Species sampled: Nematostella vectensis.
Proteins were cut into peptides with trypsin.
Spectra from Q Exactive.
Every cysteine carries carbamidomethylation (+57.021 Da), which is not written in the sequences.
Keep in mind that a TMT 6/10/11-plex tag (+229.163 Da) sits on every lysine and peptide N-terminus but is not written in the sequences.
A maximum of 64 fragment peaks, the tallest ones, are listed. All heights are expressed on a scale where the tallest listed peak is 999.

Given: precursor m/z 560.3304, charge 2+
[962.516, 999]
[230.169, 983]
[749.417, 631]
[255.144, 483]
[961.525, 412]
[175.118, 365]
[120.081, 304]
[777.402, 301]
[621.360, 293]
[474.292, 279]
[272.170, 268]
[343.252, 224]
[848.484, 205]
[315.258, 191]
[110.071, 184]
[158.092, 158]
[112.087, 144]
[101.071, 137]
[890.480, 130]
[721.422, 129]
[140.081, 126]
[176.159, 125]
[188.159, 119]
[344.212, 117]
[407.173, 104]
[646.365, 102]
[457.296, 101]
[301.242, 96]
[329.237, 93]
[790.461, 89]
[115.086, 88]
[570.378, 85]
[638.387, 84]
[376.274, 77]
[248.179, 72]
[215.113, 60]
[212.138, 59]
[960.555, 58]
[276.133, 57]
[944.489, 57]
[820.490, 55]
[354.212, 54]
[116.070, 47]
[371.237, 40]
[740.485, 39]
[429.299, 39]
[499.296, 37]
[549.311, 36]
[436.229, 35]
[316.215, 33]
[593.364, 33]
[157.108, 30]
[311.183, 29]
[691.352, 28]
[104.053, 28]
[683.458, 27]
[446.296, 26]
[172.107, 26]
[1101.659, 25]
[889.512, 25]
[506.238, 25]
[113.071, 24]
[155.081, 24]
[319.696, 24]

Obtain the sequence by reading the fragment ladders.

Given a precursor m/z of 560.3304 and a charge of 2+, the neutral mass equals 1118.646 Da.

y-ion ladder, read starting at the C-terminus, from H2O plus a proton (19.018):
y1 175.118: +156.100 = R
y2 272.170: +97.052 = P
y3 371.237: +99.067 = V
y4 499.296: +128.059 = Q
y5 646.365: +147.069 = F
y6 777.402: +131.037 = M
From the last y ion to the intact peptide (MH+): 342.25 = L/I with the terminal +229.16

We read the b series from the N-terminus, starting from a proton (1.007):
b1 343.252: +342.245 = L/I with the terminal +229.16
b2 474.292: +131.040 = M
b3 621.360: +147.068 = F
b4 749.417: +128.057 = Q
b5 848.484: +99.067 = V
From: last b ion; to: whole peptide (MH+ - H2O); difference: 253.16 = a gap that fits P + R (order open)

matched_peptide = IMFQVPR; calculated_mass = 1118.647 Da. The steps do not tell L from I, so the letters chosen there are not shown by the ladders.

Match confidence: 0.99
Fragment matches:
mz,ion
101.07,immonium Q
104.05,immonium M
112.09,immonium R-NH3
120.08,immonium F
157.11,y1-H2O
158.09,y1-NH3
175.12,y1
230.17,tag ion
255.14,y2-NH3
272.17,y2
276.13,FQ internal
315.26,a1
343.25,b1
354.21,y3-NH3
371.24,y3
407.17,MFQ internal
446.30,a2
474.29,b2
499.30,y4
506.24,MFQV internal
593.36,a3
621.36,b3
646.37,y5
721.42,a4
749.42,b4
777.40,y6
820.49,a5
848.48,b5